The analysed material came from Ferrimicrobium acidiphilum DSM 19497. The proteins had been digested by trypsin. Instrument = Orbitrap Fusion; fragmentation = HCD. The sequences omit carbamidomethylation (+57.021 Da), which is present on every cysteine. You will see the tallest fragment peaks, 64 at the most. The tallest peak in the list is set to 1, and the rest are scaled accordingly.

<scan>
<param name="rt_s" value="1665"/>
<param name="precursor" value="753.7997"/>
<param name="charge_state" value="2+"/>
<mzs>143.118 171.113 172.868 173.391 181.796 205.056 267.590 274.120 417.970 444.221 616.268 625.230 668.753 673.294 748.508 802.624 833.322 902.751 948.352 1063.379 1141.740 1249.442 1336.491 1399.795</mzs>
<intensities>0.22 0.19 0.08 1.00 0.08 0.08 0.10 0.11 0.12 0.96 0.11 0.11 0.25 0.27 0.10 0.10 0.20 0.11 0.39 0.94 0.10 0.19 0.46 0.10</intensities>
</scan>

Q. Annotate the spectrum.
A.
mz,ion
616.268,y6
673.294,y7 +G
833.322,y8 +C
1249.442,y11 +WDD
625.230,y11(2+)
1336.491,y12 +S
668.753,y12(2+)
171.113,b2 +AV
444.221,b4 +SW
948.352,b9
1063.379,b10 +N[Deamidated]
143.118,a2
274.120,int SW

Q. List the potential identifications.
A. AVSWDDCGGN[Deamidated]PGDR (confidence 98%)

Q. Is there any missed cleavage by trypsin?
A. No, none.

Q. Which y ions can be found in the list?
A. y6, y7, y8, y11 and y12.

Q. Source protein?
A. Isocitrate dehydrogenase [NADP] (icd2, A0A0D8FUQ2), residues 241 to 254.

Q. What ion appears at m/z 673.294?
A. You are looking at y7 at m/z 673.294, which corresponds to the last 7 residues (GGNPGDR), charge 1+.